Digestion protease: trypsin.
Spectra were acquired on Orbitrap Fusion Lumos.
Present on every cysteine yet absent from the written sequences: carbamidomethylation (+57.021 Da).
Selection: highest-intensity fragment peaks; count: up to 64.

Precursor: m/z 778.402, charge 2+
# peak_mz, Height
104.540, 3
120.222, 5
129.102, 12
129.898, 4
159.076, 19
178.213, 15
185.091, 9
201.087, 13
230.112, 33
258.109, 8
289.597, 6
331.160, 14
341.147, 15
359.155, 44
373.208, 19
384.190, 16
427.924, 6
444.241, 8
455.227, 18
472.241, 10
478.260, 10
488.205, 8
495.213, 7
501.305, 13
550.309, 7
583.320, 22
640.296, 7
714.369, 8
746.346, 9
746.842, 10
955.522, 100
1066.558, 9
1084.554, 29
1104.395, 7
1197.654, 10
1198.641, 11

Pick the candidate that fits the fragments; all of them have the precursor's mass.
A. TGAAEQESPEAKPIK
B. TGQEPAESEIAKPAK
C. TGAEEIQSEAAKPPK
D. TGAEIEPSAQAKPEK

Choice D, TGAEIEPSAQAKPEK.

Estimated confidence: high
Fragment annotation: 955.522 is y9, 359.155 is b4, 230.112 is b3, 1084.554 is y10, 583.320 is internal PSAQAK, 159.076 is b2, 373.208 is y3, 455.227 is internal PSAQA, 384.190 is internal PSAQ, 341.147 is b4-H2O, 331.160 is a4, 201.087 is internal AE, 501.305 is y4, 129.102 is y1-H2O, 478.260 is y9²⁺, 472.241 is b5, 1197.654 is y11, 1066.558 is y10-H2O, 185.091 is internal PS, 258.109 is internal GAE, 444.241 is a5